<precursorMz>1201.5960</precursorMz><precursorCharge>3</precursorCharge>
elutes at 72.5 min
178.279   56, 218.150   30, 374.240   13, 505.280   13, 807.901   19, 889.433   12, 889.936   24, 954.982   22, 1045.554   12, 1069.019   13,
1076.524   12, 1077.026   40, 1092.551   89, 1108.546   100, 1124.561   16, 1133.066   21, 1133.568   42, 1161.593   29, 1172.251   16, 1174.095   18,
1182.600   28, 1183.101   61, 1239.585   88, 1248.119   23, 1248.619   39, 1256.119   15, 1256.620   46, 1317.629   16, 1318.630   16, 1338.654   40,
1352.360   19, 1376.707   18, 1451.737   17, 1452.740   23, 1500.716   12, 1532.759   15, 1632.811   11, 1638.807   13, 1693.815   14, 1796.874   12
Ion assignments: [(1092.55, "y10+"), (1239.59, "y11+"), (1183.10, "b23++ isotope"), (1133.57, "b22++ isotope"), (1338.65, "y12+"), (218.15, "y2+"), (1182.60, "b23++"), (889.94, "b17-H2O++ isotope"), (1452.74, "y13+ isotope"), (954.98, "b18++"), (1133.07, "b22++"), (807.90, "b16-H2O++"), (1174.10, "b23-NH3++"), (1451.74, "y13+"), (1318.63, "b13+ isotope"), (1124.56, "b22-NH3++"), (1317.63, "b13+"), (1256.12, "b24++"), (374.24, "y4+"), (505.28, "y5+"), (889.43, "b17-H2O++"), (1076.52, "b21++"), (1632.81, "b16+")]
Shortlist:
- AARPMM(ox)TEGGSIVTLTYLGGELVM(ox)PNYNVMGVAK (prob. 0.45)
- AARPM(ox)MTEGGSIVTLTYLGGELVM(ox)PNYNVMGVAK (prob. 0.40)
Positional isomers that this scan does not fully resolve.
Source protein: Enoyl-[acyl-carrier-protein] reductase [NADH] FabI (fabI, P54616)
Position in protein: 132-165
Species: Bacillus subtilis

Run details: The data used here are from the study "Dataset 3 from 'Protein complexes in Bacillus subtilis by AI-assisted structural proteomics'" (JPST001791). Sampled organism(s): Bacillus subtilis subsp. subtilis str. 168. Sample conditions: strain: 168; material: cells, soluble proteome; treatment: in-cell crosslinking with DSSO; extract: crosslinked peptides enriched by cation exchange and size exclusion chromatography. Peptides were generated by digestion with trypsin. Acquisition was done on Orbitrap Fusion Lumos.